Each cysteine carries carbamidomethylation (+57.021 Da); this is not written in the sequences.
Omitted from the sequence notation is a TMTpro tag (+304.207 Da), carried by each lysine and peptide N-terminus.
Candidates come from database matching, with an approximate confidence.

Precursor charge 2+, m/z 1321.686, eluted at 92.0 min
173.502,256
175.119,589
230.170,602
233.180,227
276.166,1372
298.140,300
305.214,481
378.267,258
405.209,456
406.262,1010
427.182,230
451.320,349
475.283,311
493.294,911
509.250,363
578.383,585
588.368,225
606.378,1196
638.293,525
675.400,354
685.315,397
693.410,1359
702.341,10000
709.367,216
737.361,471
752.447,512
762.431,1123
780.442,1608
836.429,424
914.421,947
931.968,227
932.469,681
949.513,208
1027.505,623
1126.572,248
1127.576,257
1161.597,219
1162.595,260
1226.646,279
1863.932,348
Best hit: TSLSSPPWQEVVLPDPAEETR
Probability: 99%
Chemical formula: C111[13C]7H185N27[15N]2O39 | Monoisotopic mass: 2641.3560 Da | From protein: Large ribosomal subunit protein bL21m (Mrpl21, A0A8I5ZYV7) | Protein's organism: Rattus norvegicus
Labelled peaks: y1 at 175.119, y2 at 276.166, internal PAE at 298.140, tag ion at 305.214, a1 at 378.267, y3 at 405.209, b1 at 406.262, internal PAEE at 427.182, b2-H2O at 475.283, b2 at 493.294, internal PPWQ at 509.250, a3 at 578.383, b3-H2O at 588.368, b3 at 606.378, internal PPWQE at 638.293, b4-H2O at 675.400, y6-NH3 at 685.315, b4 at 693.410, y6 at 702.341, internal PPWQEV at 737.361, a5 at 752.447, b5-H2O at 762.431, b5 at 780.442, y8 at 914.421, y16++ at 931.968, y9 at 1027.505, y10 at 1126.572, y10 13C at 1127.576

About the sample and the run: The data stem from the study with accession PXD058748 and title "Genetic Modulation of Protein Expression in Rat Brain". Source organism: Rattus norvegicus. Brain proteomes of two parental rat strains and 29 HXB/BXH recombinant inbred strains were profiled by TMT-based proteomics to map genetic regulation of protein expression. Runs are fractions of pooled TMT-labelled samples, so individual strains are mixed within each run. Sample details: material: whole brain. For digestion, trypsin was used. Data were collected with HCD fragmentation on Orbitrap Fusion.